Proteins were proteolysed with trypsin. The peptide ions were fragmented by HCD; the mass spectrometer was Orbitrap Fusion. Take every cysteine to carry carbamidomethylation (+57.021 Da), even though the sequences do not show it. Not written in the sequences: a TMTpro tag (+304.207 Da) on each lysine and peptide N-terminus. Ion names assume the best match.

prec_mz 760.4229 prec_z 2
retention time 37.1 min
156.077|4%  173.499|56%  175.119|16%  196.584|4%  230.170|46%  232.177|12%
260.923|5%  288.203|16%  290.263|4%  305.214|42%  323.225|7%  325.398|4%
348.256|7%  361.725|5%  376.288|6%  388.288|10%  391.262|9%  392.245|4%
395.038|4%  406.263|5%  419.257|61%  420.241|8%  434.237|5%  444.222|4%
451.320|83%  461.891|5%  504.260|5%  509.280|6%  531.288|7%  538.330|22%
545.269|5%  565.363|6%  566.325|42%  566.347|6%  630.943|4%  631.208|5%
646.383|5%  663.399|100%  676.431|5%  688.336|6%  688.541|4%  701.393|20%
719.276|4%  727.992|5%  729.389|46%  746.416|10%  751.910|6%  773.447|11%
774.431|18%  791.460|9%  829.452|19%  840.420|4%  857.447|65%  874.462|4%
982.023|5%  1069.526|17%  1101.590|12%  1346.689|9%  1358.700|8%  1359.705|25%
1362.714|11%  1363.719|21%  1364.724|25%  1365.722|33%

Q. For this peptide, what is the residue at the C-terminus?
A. Lysine, symbol K.

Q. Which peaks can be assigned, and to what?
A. 451.320 is y(1) +K | 566.347 is y(2) +D | 663.399 is y(3) +P | 791.460 is y(4) +Q | 1101.590 is y(6) +FY | 419.257 is b(1) +N | 566.325 is b(2) +F | 729.389 is b(3) +Y | 857.447 is b(4) +Q | 1069.526 is b(6) +PD | 773.447 is y(4)-H2O | 774.431 is y(4)-NH3 | 840.420 is b(4)-NH3 | 391.262 is a(1) | 538.330 is a(2) | 701.393 is a(3) | 829.452 is a(4) | 751.910 is prec-NH3++ | 305.214 is tag ion

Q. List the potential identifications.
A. {"NFYQPDK": "99%"}

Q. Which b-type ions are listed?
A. b1, b2, b3, b4 and b6.

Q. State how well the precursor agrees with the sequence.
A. That is an error of -1.0 ppm, since the calculated m/z is 760.4237.

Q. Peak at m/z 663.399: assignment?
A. That peak, m/z 663.399, is y(3): the last 3 residues (PDK), charge 1+.